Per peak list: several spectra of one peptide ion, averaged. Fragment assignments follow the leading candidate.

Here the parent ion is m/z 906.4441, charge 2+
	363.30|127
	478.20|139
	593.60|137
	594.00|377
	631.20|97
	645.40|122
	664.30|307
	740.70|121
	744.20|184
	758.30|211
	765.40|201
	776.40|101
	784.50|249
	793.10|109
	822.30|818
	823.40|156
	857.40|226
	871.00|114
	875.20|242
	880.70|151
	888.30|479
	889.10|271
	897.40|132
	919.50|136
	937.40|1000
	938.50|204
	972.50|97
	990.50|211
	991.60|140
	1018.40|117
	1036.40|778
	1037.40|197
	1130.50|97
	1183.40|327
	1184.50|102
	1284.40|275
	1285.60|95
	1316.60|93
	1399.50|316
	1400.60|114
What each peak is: 363.30: y3 +TSR; 478.20: y4 +D; 664.30: y5 +W; 765.40: y6 +T; 822.30: y7 +G; 937.40: y8 +D; 1036.40: y9 +V; 1183.40: y10 +F; 1284.40: y11 +T; 1399.50: y12 +D; 776.40: b7; 875.20: b8 +V; 990.50: b9 +D; 1018.40: y9-H2O; 784.50: y14-H2O²⁺; 758.30: b7-H2O; 857.40: b8-H2O; 972.50: b9-H2O; 1130.50: b11-H2O; 1316.60: b12-H2O; 897.40: precursor-H2O²⁺; 823.40: y7 13C; 938.50: y8 13C; 991.60: b9 13C; 1037.40: y9 13C; 1184.50: y10 13C; 1285.60: y11 13C; 1400.60: y12 13C
Peptide candidates:
1. LLSVDTFVDGTWDTSR, 0.99
PTMs: none
Molecular formula: C80H122N20O28
Intensity explained: 75%
Bond coverage: 10 of 15
Taxon: Schizosaccharomyces pombe
Order not fixed by the main ion series: L1-V4, T14-R16

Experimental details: Derived from Schizosaccharomyces pombe. Fragmentation type: CID. The fragment scans are low resolution (about ±0.5 m/z).